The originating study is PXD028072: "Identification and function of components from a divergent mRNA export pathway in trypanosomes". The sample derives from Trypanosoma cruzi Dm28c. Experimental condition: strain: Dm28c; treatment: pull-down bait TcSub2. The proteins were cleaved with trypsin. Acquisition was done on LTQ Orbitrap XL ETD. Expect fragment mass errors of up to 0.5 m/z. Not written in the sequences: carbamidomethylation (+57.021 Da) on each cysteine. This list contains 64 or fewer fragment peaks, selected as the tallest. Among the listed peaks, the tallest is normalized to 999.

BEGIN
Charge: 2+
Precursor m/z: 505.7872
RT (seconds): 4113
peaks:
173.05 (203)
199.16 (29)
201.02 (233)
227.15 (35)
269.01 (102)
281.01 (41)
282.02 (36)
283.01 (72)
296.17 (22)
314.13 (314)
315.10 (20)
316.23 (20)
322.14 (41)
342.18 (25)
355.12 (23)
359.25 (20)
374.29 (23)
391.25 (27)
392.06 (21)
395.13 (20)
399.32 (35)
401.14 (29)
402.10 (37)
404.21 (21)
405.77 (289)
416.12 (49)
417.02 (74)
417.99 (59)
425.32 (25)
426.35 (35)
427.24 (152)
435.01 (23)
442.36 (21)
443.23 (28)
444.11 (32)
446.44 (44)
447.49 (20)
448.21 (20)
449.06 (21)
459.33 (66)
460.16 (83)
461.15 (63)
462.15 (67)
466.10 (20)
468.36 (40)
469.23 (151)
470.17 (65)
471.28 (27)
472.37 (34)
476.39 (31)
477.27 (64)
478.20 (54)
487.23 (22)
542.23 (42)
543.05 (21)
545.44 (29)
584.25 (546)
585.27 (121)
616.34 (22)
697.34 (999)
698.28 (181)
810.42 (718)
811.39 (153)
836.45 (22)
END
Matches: {"SLIIDFFR": 0.50, "SLLIDFFR": 0.50}
These differ only by I and L, which have the same mass.
Assigned peaks for the leading candidate:
a2: 173.05
b2: 201.02
b3-H2O: 296.17
b3: 314.13
y2: 322.14
y6++: 405.77
b4: 427.24
y3: 469.23
y3 M+1: 470.17
b5: 542.23
y4: 584.25
y4 M+1: 585.27
y5: 697.34
y5 M+1: 698.28
y6: 810.42
y6 M+1: 811.39
b7: 836.45